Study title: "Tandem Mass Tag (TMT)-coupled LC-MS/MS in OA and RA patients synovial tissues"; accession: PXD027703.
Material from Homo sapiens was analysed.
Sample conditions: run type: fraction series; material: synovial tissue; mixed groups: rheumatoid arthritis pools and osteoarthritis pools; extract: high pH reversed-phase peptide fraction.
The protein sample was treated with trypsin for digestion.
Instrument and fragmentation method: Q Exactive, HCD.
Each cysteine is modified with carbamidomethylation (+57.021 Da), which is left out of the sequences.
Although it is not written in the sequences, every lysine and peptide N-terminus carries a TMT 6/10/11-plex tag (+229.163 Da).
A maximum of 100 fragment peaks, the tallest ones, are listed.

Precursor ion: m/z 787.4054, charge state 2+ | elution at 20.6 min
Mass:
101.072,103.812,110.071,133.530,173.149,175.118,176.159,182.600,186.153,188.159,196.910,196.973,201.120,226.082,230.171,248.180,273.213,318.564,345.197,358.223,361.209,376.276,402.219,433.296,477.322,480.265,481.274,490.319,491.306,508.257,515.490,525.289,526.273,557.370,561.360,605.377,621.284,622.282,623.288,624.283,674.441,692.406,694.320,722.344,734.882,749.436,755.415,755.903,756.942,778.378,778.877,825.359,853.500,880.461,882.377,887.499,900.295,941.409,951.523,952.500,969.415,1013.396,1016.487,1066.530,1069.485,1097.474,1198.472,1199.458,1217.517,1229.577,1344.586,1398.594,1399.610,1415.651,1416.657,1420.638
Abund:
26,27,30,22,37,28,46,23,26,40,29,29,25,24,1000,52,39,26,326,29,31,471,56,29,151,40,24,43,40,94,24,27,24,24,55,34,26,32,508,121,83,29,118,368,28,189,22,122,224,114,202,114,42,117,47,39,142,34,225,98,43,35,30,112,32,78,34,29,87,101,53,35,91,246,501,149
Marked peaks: 376.276 -> y1 +K; 477.322 -> y2 +T; 605.377 -> y3 +Q; 692.406 -> y4 +S; 749.436 -> y5 +G; 880.461 -> y6 +M; 951.523 -> y7 +A; 1066.530 -> y8 +D; 345.197 -> b1 +D; 508.257 -> b2 +Y; 623.288 -> b3 +D; 694.320 -> b4 +A; 825.359 -> b5 +M; 882.377 -> b6 +G; 969.415 -> b7 +S; 1097.474 -> b8 +Q; 480.265 -> a2; 778.877 -> parent-NH3++; 101.072 -> immonium Q; 230.171 -> whole tag
Top candidate: DYDAMGSQTK [high, 99%]
Mass error: +6.5 ppm
Explained intensity: 51%
Bond coverage: 9 of 9
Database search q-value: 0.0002
Stretches of unproven order: none